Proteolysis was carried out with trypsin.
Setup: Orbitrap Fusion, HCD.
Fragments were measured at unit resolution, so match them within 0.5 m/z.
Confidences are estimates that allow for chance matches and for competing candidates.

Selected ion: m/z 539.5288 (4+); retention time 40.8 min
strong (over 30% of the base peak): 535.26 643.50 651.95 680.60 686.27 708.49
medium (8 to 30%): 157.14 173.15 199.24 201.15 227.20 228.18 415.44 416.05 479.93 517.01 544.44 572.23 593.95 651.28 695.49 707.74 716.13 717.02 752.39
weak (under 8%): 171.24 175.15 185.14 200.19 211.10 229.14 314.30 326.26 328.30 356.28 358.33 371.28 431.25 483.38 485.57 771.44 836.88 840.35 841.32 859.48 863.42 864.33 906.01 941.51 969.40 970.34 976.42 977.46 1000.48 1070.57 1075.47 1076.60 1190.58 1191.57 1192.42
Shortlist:
* VQVRMPEEVEELEQQRR - 99%
Molecular formula: C89H151N29O31S
Calculated mass: 2154.0852 Da
Mass error: +0.4 ppm
Explained intensity: 43%
Neutral mass: 2154.086 Da
Residues the ladder does not order: V3-R4, E13-R16
Fragment ions:
y1-H2O 157.14
y1 175.15
b2-NH3 211.10
b2 228.18
b6++ 356.28
y6++ 415.44
y7++ 479.93
b4 483.38
b8++ 485.57
y8++ 544.44
y9++ 593.95
y15+++ 643.50
y16+++ 686.27
y5 716.13
y5 iso1 717.02
y12++ 771.44
y13++ 836.88
b7 840.35
b8 969.40
b8 iso1 970.34